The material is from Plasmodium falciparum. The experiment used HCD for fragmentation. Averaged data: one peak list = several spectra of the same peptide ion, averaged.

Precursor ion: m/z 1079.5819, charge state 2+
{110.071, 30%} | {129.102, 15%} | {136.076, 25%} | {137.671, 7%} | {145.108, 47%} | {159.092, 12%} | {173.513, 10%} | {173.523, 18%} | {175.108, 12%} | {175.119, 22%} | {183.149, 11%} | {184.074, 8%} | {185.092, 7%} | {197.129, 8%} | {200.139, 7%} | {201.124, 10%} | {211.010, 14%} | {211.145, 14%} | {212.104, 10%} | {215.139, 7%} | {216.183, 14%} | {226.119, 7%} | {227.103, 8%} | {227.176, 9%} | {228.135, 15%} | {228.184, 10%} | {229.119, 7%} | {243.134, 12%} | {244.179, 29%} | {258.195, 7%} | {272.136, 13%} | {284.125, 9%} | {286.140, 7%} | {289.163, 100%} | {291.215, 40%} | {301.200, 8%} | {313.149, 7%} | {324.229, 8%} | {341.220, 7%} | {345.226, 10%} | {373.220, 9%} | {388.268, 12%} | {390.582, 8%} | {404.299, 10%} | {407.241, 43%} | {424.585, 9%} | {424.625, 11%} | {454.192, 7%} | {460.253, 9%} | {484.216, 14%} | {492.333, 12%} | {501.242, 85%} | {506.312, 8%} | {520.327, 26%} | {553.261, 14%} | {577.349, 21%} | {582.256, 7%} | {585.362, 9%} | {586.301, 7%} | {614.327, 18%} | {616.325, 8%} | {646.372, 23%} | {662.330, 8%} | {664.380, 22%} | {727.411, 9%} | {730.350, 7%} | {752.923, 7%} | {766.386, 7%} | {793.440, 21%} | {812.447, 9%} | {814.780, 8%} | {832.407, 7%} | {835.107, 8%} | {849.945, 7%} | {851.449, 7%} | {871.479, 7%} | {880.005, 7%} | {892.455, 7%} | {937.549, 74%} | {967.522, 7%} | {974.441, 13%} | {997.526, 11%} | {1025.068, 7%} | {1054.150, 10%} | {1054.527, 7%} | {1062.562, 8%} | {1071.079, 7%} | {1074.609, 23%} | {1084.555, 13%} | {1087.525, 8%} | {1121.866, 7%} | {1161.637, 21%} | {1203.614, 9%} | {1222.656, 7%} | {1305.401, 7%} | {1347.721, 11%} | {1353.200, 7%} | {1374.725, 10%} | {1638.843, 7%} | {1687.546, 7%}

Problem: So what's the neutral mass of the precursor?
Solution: Taking the proton mass 1.00728 off the m/z and then multiplying by 2 gives 2157.149 Da.

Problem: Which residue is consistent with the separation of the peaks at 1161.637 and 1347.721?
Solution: Taking the difference yields 186.084, in agreement with tryptophan (W), residue mass 186.079.

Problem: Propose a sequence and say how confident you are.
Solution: [+144.1021]-VYIGSFWSHPLLIPDNR (confident, 99%)

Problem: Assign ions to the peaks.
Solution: [(110.071, "imm H"), (136.076, "imm Y"), (145.108, "tag ion"), (159.092, "imm W"), (175.119, "y1"), (183.149, "int. PL-CO"), (211.145, "int. PL"), (216.183, "a1"), (227.176, "int. LL"), (244.179, "b1"), (272.136, "y2-NH3"), (289.163, "y2"), (324.229, "int. PLL"), (407.241, "b2"), (484.216, "y4-NH3"), (492.333, "a3"), (501.242, "y4"), (520.327, "b3"), (577.349, "b4"), (614.327, "y5"), (646.372, "b5-H2O"), (664.380, "b5"), (727.411, "y6"), (793.440, "b6-H2O"), (937.549, "y8"), (997.526, "b7"), (1071.079, "precursor-NH3++"), (1074.609, "y9"), (1084.555, "b8"), (1161.637, "y10"), (1203.614, "b9-H2O"), (1347.721, "y11"), (1638.843, "y14")]

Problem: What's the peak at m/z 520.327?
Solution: m/z: 520.327 | Ion: b3 | Description: the first 3 residues (VYI), charge 1+

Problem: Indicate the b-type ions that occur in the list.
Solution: b1, b2, b3, b4, b5, b7 and b8.